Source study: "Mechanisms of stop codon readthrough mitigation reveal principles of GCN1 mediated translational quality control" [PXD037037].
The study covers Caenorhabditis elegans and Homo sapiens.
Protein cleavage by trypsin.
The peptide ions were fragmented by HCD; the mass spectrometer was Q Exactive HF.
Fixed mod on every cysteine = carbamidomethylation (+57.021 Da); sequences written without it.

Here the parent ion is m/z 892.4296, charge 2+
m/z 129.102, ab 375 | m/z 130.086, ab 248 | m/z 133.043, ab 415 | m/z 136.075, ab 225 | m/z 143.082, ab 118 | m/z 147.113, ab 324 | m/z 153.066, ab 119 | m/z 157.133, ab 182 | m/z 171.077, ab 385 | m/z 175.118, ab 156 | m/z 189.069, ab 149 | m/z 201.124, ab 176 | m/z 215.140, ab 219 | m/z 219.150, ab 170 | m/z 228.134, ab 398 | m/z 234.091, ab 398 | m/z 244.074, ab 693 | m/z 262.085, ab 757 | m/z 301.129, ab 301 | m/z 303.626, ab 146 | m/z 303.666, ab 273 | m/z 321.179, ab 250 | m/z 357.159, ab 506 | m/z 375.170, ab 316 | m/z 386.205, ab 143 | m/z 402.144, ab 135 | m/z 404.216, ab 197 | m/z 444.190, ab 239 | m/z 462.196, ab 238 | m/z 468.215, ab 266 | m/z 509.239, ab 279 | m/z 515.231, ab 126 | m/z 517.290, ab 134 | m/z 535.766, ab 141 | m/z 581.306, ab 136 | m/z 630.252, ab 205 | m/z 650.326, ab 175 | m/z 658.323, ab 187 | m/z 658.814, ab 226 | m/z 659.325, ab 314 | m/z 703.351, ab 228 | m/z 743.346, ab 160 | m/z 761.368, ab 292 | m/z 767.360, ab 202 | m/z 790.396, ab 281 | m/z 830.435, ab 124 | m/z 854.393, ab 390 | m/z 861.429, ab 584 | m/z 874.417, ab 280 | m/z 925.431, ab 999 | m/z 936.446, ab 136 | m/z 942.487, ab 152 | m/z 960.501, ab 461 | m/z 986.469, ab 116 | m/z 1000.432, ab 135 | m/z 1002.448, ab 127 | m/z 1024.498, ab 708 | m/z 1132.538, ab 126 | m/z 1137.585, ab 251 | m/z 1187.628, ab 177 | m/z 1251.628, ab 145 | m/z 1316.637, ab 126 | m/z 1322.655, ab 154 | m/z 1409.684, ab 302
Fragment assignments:
| m/z | ion |
|---|---|
| 147.113 | y1 +K |
| 321.179 | y3 +SS |
| 468.215 | y4 +M[+15.9949] |
| 767.360 | y7 +GEL |
| 854.393 | y8 +S |
| 925.431 | y9 +A |
| 1024.498 | y10 +V |
| 1137.585 | y11 +L |
| 1251.628 | y12 +N |
| 1322.655 | y13 +A |
| 1409.684 | y14 +S |
| 262.085 | b2 +CT |
| 375.170 | b3 +L |
| 462.196 | b4 +S |
| 1316.637 | b13 |
| 129.102 | y1-H2O |
| 130.086 | y1-NH3 |
| 404.216 | y4-CH4SO |
| 790.396 | y8-CH4SO |
| 861.429 | y9-CH4SO |
| 960.501 | y10-CH4SO |
| 1187.628 | y12-CH4SO |
| 244.074 | b2-H2O |
| 357.159 | b3-H2O |
| 444.190 | b4-H2O |
| 515.231 | b5-H2O |
| 630.252 | b6-NH3 |
| 743.346 | b7-NH3 |
| 133.043 | a1 |
| 234.091 | a2 |
| 201.124 | internal LS |
| 215.140 | internal TL |
| 228.134 | internal NL |
| 386.205 | internal LSAN |
Matches:
- CTLSANLVASGELM[+15.9949]SSK (confident)
Modified residues: oxidation on M14 | Intensity explained: 67% | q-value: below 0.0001 | Organism: Homo sapiens | Measured neutral mass: 1782.845 Da